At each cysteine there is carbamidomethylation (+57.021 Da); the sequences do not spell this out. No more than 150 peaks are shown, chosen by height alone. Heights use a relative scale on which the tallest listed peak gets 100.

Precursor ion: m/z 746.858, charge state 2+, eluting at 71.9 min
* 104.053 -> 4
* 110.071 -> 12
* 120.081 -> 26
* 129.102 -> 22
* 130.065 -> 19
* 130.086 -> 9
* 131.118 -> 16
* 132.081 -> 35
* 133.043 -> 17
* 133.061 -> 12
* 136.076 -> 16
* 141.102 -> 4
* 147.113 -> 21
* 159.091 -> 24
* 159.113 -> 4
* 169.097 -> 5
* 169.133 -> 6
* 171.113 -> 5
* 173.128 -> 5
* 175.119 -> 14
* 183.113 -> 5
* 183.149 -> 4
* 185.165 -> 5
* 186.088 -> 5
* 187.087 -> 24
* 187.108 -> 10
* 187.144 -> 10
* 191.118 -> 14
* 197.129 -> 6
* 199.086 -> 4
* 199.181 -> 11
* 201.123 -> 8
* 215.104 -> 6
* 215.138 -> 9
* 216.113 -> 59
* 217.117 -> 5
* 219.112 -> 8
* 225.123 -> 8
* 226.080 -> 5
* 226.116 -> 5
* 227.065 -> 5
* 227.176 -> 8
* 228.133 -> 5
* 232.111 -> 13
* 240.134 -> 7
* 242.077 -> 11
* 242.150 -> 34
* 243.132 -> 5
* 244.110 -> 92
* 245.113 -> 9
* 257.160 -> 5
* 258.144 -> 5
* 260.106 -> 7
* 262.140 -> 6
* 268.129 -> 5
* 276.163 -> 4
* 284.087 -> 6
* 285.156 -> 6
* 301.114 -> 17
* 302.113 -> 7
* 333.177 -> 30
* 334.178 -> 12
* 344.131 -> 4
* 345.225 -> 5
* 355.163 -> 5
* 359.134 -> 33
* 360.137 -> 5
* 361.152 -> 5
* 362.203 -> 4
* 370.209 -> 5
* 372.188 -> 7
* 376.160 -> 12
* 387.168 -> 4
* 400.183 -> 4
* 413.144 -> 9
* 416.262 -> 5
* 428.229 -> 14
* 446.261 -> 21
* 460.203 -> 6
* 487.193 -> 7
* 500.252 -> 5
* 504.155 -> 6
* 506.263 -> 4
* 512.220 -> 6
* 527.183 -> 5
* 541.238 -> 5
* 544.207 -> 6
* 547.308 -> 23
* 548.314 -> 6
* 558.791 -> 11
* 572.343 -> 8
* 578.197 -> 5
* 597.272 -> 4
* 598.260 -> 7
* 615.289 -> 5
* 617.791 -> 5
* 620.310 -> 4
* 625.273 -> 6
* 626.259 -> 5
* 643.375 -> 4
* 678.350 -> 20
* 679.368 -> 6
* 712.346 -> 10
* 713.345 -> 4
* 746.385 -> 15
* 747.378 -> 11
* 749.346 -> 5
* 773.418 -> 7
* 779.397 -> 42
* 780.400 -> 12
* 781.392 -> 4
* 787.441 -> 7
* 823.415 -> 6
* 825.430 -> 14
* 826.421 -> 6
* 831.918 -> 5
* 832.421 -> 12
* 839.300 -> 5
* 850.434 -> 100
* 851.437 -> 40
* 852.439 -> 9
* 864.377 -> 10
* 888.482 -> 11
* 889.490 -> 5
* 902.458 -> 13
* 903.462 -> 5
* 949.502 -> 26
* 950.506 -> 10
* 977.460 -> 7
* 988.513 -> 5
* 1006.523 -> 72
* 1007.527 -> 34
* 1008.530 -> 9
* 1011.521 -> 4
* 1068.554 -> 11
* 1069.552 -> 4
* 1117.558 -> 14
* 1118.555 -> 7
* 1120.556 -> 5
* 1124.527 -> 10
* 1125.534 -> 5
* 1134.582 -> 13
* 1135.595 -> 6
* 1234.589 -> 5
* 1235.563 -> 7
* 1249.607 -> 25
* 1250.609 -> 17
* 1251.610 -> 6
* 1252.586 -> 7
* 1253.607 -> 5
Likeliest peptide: GWDQGVATMTLGEK (prob. 0.99)
Formula: C64H101N17O22S | Intensity explained: 55% | Bond coverage: 11 of 13 | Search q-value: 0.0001 | Protein: peptidylprolyl isomerase (GL50803_0010450, Q8I6M8) | Protein's organism: Giardia intestinalis | Observed mass: 1491.701 Da
Matched peaks:
mz,ion
104.053,imm. M
129.102,y1-H2O
130.086,y1-NH3
147.113,y1
159.091,imm. W
171.113,int(VA)
186.088,int(QG)
187.144,int(TL-CO)
197.129,int(TL-H2O)
215.138,int(TL)
216.113,a2
217.117,a2 iso1
228.133,int(GVA)
244.110,b2
245.113,b2 iso1
258.144,y2-H2O
285.156,int(QGV)
301.114,int(DQG)
302.113,int(WD)
333.177,y3
334.178,y3 iso1
359.134,b3
360.137,b3 iso1
400.183,int(DQGV)
446.261,y4
487.193,b4
527.183,b5-NH3
547.308,y5
548.314,y5 iso1
558.791,y11-H2O++
625.273,b6-H2O
626.259,b6-NH3
678.350,y6
779.397,y7
780.400,y7 iso1
832.421,y8-H2O
850.434,y8
851.437,y8 iso1
852.439,y8 iso2
949.502,y9
950.506,y9 iso1
988.513,y10-H2O
1006.523,y10
1007.527,y10 iso1
1008.530,y10 iso2
1117.558,y11-NH3
1118.555,y11-NH3 iso1
1134.582,y11
1135.595,y11 iso1
1249.607,y12
1250.609,y12 iso1
1251.610,y12 iso2

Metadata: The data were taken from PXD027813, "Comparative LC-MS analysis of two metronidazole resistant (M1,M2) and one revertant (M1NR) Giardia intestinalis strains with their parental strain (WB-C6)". The sample derives from Giardia lamblia ATCC 50803. Recorded for this sample: material: trophozoite cells; medium: TYI-S-33; strain: WB-C6; genotype: parental, metronidazole sensitive. The proteins underwent trypsin digestion. These are HCD spectra acquired on Q Exactive Plus.